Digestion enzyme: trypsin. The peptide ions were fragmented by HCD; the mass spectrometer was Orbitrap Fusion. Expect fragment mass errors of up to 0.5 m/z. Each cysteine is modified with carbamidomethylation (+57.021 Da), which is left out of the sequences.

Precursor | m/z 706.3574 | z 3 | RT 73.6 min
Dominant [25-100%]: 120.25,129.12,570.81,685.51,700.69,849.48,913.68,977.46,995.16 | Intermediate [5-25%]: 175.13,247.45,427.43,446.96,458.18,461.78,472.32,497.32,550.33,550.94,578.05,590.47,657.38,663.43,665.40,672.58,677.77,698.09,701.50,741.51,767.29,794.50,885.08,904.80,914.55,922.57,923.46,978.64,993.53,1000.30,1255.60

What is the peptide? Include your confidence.
KYGATDIIDFAKEDVFER (0.99)

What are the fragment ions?
120.25 → Imm-F
175.13 → y1+
461.78 → y7++
497.32 → y8++
550.33 → y4+
570.81 → y9++
665.40 → y5+
700.69 → parent-H2O+++
741.51 → y12++
794.50 → y6+
849.48 → y14++
885.08 → y15++
913.68 → y16++
922.57 → y7+
923.46 → y7+ isotope
977.46 → b9+
978.64 → b9+ isotope
993.53 → y8+
995.16 → y17++
1255.60 → y10+

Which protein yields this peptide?
Glutathione-dependent formaldehyde dehydrogenase (KEC54_07945, A0AAX3WKY8), residues 228 to 245 (shared; other genes: 1).